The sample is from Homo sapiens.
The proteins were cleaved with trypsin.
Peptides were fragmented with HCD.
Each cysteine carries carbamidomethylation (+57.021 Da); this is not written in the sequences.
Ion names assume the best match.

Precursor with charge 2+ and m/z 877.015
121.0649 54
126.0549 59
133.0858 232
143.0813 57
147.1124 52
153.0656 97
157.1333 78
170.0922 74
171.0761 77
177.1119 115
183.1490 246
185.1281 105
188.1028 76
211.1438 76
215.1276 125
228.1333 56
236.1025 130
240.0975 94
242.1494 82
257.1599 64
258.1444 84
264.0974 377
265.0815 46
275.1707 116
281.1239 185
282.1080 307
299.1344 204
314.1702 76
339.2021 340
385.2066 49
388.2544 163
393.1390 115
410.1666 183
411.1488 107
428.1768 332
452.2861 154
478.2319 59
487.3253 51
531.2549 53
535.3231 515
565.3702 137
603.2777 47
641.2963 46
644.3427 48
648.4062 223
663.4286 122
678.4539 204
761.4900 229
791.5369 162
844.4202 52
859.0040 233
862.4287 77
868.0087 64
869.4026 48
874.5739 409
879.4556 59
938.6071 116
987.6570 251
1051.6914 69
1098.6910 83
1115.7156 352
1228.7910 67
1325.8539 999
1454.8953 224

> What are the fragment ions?
  147.1124 y1 +K
  275.1707 y2 +Q
  388.2544 y3 +L
  535.3231 y4 +F
  648.4062 y5 +I
  761.4900 y6 +L
  874.5739 y7 +L
  987.6570 y8 +I
  1115.7156 y9 +Q
  1228.7910 y10 +I
  1325.8539 y11 +P
  663.4286 y11 2+
  1454.8953 y12 +E
  171.0761 b1 +(ac)-Q
  299.1344 b2 +Q
  428.1768 b3 +E
  879.4556 b7
  257.1599 y2-H2O
  258.1444 y2-NH3
  1098.6910 y9-NH3
  281.1239 b2-H2O
  282.1080 b2-NH3
  410.1666 b3-H2O
  411.1488 b3-NH3
  862.4287 b7-NH3
  143.0813 a1
  868.0087 precursor-H2O 2+
  183.1490 int. PI-CO
  211.1438 int. PI
  242.1494 int. IQ
  339.2021 int. PIQ
  452.2861 int. PIQI
  487.3253 int. LLIF
  565.3702 int. PIQIL
  678.4539 int. PIQILL

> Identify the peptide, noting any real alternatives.
(ac)-QQEPIQILLIFLQK
How sure: 99%

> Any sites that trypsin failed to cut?
The peptide contains none.

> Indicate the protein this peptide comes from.
SCY1-like protein 2 (SCYL2, Q6P3W7), residues 419 to 432.

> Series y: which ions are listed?
y1, y2, y3, y4, y5, y6, y7, y8, y9, y10, y11 and y12.